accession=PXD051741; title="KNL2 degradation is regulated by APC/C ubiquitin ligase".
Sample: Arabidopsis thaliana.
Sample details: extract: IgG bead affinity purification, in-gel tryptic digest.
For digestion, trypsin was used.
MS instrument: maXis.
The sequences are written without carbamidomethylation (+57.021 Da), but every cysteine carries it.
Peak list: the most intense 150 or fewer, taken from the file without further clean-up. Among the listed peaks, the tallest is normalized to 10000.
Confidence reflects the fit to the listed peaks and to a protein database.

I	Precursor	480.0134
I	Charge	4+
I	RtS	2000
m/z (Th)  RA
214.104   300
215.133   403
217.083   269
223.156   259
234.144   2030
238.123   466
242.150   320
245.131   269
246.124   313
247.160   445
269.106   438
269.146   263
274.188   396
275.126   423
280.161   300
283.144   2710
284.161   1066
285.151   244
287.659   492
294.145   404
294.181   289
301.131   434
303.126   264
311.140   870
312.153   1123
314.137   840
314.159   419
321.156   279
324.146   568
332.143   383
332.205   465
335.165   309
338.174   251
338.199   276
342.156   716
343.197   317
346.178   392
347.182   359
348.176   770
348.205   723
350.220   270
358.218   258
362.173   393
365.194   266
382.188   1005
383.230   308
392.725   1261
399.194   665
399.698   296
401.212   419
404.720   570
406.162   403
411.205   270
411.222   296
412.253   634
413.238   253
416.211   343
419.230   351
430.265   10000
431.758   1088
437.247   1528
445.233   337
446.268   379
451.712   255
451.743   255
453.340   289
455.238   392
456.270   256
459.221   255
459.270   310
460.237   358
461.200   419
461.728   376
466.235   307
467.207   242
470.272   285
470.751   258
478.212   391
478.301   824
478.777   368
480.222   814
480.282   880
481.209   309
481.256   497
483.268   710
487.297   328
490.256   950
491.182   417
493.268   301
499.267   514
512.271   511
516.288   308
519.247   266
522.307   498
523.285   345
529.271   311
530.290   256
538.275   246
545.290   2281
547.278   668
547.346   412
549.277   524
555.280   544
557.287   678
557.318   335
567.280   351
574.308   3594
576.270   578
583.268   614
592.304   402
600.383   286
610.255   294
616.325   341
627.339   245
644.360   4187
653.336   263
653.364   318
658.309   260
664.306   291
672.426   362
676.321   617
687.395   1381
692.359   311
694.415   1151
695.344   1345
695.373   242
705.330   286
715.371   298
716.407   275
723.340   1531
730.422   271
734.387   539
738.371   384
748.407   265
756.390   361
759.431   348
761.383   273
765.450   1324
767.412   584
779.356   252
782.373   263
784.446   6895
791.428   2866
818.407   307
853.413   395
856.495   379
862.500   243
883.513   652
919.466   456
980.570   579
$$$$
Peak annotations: 274.188 is y2, 437.247 is y3, 574.308 is y4, 287.659 is y4(2+), 687.395 is y5, 784.446 is y6, 392.725 is y6(2+), 883.513 is y7, 980.570 is y8, 451.743 is y15(4+), 245.131 is b2, 382.188 is b3, 519.247 is b4, 576.270 is b5, 723.340 is b6, 362.173 is b6(2+), 557.287 is y4-NH3, 767.412 is y6-NH3, 759.431 is y13-H2O(2+), 705.330 is b6-H2O, 818.407 is b7-H2O, 919.466 is b8-H2O, 460.237 is b8-H2O(2+), 695.344 is a6, 294.181 is PVP internal, 342.156 is HGF internal, 348.205 is PLH internal, 406.162 is MHH internal, 419.230 is GFIT internal, 455.238 is HGFI internal
Likeliest peptide: LMHHGFITPVPLHYVR (secure, 99%)
Molecular formula: C91H137N25O19S; Calculated mass: 1916.0243 Da; Cleavages seen: 13 of 15; Observed mass: 1916.024 Da